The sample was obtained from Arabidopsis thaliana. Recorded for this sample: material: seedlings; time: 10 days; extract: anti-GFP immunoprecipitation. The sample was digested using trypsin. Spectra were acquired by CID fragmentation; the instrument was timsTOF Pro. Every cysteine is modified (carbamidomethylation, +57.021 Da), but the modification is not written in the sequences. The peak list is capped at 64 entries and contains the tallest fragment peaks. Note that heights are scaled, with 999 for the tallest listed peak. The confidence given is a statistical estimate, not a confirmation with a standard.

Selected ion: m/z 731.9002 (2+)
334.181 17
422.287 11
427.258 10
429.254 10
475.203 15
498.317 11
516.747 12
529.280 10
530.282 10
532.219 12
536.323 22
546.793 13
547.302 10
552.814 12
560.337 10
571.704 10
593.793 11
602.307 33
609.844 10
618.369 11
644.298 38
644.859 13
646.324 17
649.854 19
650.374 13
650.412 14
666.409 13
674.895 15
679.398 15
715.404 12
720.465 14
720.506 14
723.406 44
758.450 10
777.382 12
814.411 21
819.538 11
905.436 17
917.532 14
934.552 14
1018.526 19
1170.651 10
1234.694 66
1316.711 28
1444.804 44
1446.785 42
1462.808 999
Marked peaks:
422.287: y3
536.323: y4
934.552: y8
560.337: y10 2+
1234.694: y11
644.298: b6
814.411: b8
1316.711: b12
917.532: y8-NH3
649.854: b12-H2O 2+
723.406: parent-NH3 2+
1462.808: parent
Ranked matches:
1. DIDGKDVALNKFK - high
Formula: C65H107N17O21; Monoisotopic mass: 1461.7827 Da; Precursor error: +2.1 ppm; Matched intensity: 71%; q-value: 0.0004; Order not fixed by the main ion series: D1-I2, G4-K5, V7-A8, K11-F12